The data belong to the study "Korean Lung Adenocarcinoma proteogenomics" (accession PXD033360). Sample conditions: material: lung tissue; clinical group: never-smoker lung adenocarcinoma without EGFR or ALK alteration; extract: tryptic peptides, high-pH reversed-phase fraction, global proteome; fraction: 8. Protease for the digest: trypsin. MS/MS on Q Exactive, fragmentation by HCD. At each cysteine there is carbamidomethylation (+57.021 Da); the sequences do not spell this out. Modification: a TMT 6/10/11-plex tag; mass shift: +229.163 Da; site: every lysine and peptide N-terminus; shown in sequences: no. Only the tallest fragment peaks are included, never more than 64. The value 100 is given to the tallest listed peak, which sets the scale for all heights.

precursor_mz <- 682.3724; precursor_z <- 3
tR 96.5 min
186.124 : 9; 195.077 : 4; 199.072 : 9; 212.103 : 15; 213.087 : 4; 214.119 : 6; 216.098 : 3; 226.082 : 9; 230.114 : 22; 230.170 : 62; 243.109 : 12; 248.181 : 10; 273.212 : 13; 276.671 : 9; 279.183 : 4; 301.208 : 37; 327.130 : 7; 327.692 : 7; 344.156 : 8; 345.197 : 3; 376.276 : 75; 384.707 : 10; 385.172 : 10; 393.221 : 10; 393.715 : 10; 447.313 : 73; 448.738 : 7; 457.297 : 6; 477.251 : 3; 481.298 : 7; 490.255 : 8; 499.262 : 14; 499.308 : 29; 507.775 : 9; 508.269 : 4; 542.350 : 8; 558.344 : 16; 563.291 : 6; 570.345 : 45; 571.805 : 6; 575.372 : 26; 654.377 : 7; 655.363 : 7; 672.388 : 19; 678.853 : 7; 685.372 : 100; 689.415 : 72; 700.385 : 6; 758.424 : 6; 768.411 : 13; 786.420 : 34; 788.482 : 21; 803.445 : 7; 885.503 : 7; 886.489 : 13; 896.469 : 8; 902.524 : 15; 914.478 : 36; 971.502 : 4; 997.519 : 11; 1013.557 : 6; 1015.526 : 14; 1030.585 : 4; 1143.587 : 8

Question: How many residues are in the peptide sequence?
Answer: A total of 15 residues.

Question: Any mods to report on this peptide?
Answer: No, none.

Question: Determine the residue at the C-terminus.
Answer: The residue is lysine (K).

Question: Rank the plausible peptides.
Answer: APTADTQTQNVNQAK - 99%

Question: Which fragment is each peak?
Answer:
685.372,b5
376.276,y1
447.313,y2
689.415,y4
230.170,whole tag
570.345,b4
301.208,b1
914.478,b7
786.420,b6
499.308,b3
575.372,y3
230.114,internal-TQ
788.482,y5
672.388,y4-NH3
558.344,y3-NH3
902.524,y6
212.103,internal-TQ-H2O
1015.526,b8
768.411,b6-H2O
273.212,a1
886.489,a7
243.109,internal-QN
997.519,b8-H2O
385.172,internal-PTAD
186.124,internal-NV-CO
896.469,b7-H2O
1143.587,b9
542.350,a4
344.156,internal-TQN
481.298,b3-H2O
885.503,y6-NH3
214.119,internal-NV
1013.557,y7-NH3
758.424,a6
1030.585,y7

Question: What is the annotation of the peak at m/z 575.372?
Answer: Peak at m/z 575.372, assigned y3: the last 3 residues (QAK), charge 1+.

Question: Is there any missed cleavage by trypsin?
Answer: There are none.